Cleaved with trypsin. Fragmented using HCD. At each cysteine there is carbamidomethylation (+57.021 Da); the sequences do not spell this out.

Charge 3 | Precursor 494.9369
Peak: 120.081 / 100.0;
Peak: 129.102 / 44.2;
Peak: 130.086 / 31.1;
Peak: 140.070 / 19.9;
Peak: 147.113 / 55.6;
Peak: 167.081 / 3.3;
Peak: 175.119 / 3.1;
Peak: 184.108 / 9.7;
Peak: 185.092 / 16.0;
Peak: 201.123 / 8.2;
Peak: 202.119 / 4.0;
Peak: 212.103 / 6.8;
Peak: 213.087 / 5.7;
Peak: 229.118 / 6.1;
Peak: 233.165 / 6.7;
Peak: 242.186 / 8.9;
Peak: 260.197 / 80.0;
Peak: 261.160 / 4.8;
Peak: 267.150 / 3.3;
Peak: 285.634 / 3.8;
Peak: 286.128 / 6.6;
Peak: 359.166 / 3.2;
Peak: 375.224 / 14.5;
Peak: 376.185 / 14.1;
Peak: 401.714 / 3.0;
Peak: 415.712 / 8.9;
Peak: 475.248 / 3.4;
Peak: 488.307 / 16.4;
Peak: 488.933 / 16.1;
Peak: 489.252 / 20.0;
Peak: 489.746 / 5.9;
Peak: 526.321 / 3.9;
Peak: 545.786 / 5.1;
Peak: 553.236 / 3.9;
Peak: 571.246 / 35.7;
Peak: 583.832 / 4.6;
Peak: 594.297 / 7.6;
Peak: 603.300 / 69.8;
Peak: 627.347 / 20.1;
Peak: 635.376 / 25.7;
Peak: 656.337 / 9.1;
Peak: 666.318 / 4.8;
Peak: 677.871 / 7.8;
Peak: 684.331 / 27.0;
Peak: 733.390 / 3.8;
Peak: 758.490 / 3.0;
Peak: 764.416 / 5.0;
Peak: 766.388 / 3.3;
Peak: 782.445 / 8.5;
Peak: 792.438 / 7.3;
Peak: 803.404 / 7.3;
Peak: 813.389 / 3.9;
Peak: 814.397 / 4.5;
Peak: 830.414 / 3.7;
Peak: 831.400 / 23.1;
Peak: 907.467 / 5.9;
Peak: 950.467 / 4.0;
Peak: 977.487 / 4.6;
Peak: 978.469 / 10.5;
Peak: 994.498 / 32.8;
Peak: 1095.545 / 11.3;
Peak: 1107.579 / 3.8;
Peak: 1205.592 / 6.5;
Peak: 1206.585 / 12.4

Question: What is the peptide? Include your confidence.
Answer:
1. QTSDRLFFLDLK	confident, 99%

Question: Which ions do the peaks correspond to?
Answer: immonium F (120.081); y2 (260.197); b10-H2O++ (603.300); y1 (147.113); y1-H2O (129.102); b5-NH3 (571.246); y1-NH3 (130.086); b6-NH3 (684.331); y5 (635.376); b7-NH3 (831.400); y10++ (627.347); y4 (488.307); precursor-H2O+++ (488.933); y3 (375.224); FLD internal (376.185); b10-NH3 (1206.585); b8-NH3 (978.469); y2-H2O (242.186); b7-H2O++ (415.712); y6 (782.445); LD-CO internal (201.123); y11++ (677.871); b2-H2O (212.103); LF-CO internal (233.165); b5-NH3++ (286.128); b10-H2O (1205.592); LD internal (229.118); b2-NH3 (213.087); b9-H2O++ (545.786); LF internal (261.160); y9++ (583.832); b8-H2O (977.487); a2 (202.119); y8++ (526.321); b5-H2O++ (285.634); b7-H2O (830.414); SDR internal (359.166)

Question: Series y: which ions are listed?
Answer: y1, y2, y3, y4, y5, y6, y8, y9, y10 and y11.

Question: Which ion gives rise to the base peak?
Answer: m/z 120.081 is assigned as immonium F, that is, the immonium ion of phenylalanine.